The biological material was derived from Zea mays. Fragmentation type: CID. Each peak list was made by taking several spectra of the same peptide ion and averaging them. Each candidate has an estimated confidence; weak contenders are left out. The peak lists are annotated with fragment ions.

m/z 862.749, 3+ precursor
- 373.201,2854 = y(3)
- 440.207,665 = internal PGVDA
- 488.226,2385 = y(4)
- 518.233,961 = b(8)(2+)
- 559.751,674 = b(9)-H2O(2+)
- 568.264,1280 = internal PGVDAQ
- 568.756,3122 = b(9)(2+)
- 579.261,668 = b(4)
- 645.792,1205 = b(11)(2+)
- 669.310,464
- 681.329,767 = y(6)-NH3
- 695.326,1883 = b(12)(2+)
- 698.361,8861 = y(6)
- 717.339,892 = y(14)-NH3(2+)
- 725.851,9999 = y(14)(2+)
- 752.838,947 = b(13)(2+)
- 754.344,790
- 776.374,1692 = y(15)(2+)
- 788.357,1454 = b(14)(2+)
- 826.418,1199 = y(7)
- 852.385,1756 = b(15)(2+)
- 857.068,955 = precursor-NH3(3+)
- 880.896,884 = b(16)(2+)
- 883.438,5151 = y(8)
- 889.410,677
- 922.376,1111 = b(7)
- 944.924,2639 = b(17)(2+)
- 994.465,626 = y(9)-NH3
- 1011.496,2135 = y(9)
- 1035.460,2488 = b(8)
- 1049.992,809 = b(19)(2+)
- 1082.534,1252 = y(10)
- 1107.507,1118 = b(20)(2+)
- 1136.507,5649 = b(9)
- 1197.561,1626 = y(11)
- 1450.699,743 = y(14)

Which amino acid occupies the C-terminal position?
It is lysine (K).

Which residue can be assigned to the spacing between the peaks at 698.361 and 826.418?
That is a gap of 128.057, so it matches glutamine (Q) (residue mass 128.059).

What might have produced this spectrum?
MYQRPDMITPGVDAQGQPIDPEK (very high)

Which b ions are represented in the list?
b4, b7, b8, b9, b11, b12, b13, b14, b15, b16, b17, b19 and b20.